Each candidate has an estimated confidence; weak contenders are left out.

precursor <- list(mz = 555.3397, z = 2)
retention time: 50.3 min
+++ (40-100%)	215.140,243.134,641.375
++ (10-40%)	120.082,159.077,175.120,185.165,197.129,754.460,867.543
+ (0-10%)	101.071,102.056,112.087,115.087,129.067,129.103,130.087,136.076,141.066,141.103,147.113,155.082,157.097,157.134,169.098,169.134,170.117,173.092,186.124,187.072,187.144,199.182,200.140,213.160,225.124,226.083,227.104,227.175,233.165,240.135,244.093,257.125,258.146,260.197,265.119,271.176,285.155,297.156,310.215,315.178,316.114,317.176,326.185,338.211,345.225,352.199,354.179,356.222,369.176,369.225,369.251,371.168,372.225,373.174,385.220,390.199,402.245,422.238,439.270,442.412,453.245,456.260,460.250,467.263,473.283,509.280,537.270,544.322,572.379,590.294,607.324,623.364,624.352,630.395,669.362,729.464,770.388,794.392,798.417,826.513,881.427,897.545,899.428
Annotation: y1 at 175.120; y3 at 402.245; y4 at 473.283; y5 at 544.322; y6 at 641.375; y7 at 754.460; y8 at 867.543; b2 at 243.134; b3 at 356.222; y2-NH3 at 271.176; y3-NH3 at 385.220; y4-NH3 at 456.260; y6-NH3 at 624.352; b2-H2O at 225.124; b3-H2O at 338.211; a1 at 102.056; a2 at 215.140; int. PA-CO at 141.103; int. PA at 169.098; int. II-CO at 199.182; int. II at 227.175; int. PAA at 240.135; int. AAN at 257.125; int. PAAN at 354.179; int. PAANI at 467.263; imm(R-NH3) at 112.087
Shortlist: {"EIIIPAANIR": "confident, 99%"}
Molecular formula: C50H88N14O14
Monoisotopic mass: 1108.6604 Da
Share of listed intensity explained: 60%
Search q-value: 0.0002
Protein: Lon protease (lon, A0AA87NS96)
Position in protein: 769-778
Measured neutral mass: 1108.665 Da
Order not shown by the fragments: E1-I2, N8-I9

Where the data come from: The sample: organism: Treponema sp. T19; material: cell pellet. Protease used: trypsin. For these measurements the instrument was Q Exactive.